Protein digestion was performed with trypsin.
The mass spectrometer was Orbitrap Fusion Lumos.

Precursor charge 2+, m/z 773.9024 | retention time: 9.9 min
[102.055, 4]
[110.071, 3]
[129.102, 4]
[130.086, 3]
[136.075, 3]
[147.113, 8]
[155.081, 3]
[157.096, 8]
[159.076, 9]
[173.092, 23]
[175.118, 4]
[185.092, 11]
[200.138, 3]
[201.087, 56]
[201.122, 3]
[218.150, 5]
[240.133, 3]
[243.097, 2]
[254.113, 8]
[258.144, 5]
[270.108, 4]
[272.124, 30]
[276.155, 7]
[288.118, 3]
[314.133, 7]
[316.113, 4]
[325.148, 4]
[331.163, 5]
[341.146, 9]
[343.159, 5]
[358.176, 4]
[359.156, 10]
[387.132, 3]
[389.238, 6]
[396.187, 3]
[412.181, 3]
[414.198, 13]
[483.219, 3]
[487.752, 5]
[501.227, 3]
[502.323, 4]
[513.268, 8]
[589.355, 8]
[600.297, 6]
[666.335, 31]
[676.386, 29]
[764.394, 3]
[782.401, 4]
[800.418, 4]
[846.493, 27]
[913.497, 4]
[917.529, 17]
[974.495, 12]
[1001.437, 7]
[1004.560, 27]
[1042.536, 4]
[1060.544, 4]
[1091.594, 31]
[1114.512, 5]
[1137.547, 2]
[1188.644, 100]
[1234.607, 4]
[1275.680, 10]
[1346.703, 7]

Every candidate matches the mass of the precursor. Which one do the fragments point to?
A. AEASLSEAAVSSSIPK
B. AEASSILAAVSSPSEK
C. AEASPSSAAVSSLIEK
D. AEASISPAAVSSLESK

Candidate C: AEASPSSAAVSSLIEK.

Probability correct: 99%
Fragment ions:
1188.644	y12
201.087	b2
1091.594	y11
272.124	b3
676.386	y6
1004.560	y10
846.493	y8
173.092	a2
917.529	y9
414.198	int PSSAA
185.092	int SP
359.156	b4
1275.680	y13
159.076	int AS
341.146	b4-H2O
589.355	y5
513.268	int PSSAAV
157.096	int SP-CO
147.113	y1
254.113	b3-H2O
276.155	y2
1346.703	y14
389.238	y3
258.144	y2-H2O
343.159	int ASPS
331.163	a4
129.102	y1-H2O
270.108	int EAS-H2O
502.323	y4
102.055	imm. E
130.086	y1-NH3
288.118	int EAS
201.122	int SL